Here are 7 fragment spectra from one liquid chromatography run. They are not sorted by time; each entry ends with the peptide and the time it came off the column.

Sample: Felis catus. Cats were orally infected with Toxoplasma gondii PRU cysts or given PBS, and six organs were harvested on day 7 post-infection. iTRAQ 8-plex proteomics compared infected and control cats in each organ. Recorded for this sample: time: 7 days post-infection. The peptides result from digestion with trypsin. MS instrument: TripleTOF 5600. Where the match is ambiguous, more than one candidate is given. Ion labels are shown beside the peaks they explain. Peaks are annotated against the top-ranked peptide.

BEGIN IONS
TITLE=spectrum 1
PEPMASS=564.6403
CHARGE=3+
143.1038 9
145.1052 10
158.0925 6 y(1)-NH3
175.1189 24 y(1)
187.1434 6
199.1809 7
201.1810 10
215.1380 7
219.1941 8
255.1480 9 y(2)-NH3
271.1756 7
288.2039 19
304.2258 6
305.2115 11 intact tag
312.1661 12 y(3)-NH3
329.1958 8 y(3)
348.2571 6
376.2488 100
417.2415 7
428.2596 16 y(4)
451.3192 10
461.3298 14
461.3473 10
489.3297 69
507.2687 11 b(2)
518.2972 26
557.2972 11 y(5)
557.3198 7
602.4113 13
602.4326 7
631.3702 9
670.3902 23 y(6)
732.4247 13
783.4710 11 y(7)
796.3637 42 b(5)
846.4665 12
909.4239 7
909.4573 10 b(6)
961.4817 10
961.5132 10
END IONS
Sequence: (itraq8)-SDSSDLLLEVGPR
Reliability: very strong
RT: 35.4 min

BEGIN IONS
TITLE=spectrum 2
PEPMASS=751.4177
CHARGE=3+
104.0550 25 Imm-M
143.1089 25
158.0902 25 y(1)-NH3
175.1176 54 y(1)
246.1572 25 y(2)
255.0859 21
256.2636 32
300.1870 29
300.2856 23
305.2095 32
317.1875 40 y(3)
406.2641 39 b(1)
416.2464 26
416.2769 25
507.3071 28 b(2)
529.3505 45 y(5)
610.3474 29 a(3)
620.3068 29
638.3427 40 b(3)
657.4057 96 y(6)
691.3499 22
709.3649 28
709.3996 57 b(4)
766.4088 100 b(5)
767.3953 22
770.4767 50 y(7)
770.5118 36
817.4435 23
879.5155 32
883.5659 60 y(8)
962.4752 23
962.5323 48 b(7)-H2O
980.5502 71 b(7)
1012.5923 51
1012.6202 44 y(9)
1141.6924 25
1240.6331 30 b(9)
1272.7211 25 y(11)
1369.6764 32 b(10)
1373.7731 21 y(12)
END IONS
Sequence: (itraq8)-TTMAGLTMEELIQLVAAR
Reliability: very strong
RT: 53.9 min

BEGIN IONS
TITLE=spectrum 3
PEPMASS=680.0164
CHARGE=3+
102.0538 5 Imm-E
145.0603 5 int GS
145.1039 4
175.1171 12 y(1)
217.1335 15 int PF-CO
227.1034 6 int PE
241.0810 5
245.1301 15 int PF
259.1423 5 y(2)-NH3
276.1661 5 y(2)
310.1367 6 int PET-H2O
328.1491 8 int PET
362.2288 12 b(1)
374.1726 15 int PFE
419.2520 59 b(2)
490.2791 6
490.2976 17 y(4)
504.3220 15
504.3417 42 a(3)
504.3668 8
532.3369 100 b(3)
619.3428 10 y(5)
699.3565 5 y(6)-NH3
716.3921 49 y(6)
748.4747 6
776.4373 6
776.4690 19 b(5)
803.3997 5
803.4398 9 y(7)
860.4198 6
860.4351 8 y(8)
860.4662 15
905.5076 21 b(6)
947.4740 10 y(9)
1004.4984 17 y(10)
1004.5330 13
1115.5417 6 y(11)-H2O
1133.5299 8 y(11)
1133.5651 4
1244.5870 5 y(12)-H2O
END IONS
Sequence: (itraq8)-GGLPFEEGSGSPETLTR
Reliability: very strong
RT: 32.9 min

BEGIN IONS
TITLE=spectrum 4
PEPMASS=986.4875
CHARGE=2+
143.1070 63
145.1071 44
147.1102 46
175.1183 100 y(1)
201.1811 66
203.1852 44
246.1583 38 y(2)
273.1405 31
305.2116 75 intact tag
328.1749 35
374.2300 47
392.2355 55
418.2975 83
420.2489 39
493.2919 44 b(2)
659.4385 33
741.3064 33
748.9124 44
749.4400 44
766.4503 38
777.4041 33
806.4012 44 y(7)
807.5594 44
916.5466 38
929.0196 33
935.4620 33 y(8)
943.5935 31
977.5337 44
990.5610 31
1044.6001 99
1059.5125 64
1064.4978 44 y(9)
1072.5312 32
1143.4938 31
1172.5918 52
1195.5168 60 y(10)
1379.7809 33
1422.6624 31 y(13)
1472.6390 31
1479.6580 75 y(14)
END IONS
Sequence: (itraq8)-STGGGLMEEMNAMLAR
Reliability: very strong
RT: 46.9 min

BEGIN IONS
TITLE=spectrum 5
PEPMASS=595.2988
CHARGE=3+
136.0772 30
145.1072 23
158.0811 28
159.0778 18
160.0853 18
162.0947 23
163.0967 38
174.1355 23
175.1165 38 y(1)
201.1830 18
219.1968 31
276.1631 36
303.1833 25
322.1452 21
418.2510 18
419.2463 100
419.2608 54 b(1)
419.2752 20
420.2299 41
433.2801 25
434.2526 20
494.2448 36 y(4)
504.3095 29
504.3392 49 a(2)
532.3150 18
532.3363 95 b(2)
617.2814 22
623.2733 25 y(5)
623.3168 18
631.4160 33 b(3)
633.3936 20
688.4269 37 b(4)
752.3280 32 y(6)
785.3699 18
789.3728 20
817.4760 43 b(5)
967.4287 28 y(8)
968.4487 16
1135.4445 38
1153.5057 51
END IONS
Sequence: (itraq8)-NLVGETNEETSMR
Reliability: very strong
RT: 24.4 min

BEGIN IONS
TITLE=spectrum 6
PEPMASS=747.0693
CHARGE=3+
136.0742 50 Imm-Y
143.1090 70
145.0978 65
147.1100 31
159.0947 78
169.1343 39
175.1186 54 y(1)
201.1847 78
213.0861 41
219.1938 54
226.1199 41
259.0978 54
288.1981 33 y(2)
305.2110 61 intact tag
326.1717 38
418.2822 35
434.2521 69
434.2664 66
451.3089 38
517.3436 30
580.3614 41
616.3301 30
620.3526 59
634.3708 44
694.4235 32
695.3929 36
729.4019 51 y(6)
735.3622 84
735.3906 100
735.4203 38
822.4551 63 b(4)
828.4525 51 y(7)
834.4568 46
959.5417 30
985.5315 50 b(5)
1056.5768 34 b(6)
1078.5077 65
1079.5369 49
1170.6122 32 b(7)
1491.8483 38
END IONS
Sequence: (itraq8)-LFQEYANLQVSEPQIR
Reliability: very strong
RT: 44.6 min

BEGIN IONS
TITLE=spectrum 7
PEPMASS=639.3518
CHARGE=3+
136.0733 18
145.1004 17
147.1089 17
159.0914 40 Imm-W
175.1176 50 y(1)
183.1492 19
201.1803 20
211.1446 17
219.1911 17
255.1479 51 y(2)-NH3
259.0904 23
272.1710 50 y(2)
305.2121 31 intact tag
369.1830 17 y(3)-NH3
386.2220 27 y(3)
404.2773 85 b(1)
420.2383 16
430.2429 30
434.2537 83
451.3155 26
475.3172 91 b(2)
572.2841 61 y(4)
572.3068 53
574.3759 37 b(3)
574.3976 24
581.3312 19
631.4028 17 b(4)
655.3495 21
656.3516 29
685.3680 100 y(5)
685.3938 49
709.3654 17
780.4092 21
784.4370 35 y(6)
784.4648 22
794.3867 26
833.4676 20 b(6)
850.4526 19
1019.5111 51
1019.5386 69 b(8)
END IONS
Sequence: (itraq8)-VAVGSDADLVIWNPR
Reliability: very strong
RT: 40.5 min